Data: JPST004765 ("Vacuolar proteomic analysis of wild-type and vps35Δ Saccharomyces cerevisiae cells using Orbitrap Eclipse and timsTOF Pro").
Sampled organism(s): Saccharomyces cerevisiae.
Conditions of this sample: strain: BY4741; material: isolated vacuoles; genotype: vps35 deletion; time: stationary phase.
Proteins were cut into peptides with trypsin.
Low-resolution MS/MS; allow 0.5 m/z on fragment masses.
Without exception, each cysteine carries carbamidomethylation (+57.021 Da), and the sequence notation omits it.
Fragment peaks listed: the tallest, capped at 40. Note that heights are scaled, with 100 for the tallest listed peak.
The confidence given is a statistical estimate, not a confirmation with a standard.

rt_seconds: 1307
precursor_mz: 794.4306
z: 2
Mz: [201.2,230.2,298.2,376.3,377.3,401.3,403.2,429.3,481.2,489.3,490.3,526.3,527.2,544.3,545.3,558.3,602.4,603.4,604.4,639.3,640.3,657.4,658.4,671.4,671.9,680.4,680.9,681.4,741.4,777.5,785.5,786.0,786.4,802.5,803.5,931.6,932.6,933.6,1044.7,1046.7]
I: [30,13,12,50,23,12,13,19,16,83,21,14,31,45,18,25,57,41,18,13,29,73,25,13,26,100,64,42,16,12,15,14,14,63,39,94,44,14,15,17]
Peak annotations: 201.2 = a2; 298.2 = b3-18; 376.3 = y4; 489.3 = y5; 490.3 = y5 M+1; 526.3 = b6-18; 527.2 = b6-17; 544.3 = b6; 545.3 = b6 M+1; 602.4 = y6; 639.3 = b7-18; 640.3 = b7-17; 657.4 = b7; 658.4 = b7 M+1; 671.4 = y14-18^2; 680.4 = y14^2; 802.5 = y8; 803.5 = y8 M+1; 931.6 = y9; 932.6 = y9 M+1; 1044.7 = y10
Top hit: DISGGNIETVLLGTAK
Match probability: 0.90
Calculated monoisotopic mass: 1586.8516 Da
Share of listed intensity explained: 68%
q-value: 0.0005
Protein's organism: Saccharomyces cerevisiae
Specificity: one end was not made by the enzyme
Order taken from the database: D1-I2, S3-N6, T9-V10, G13-K16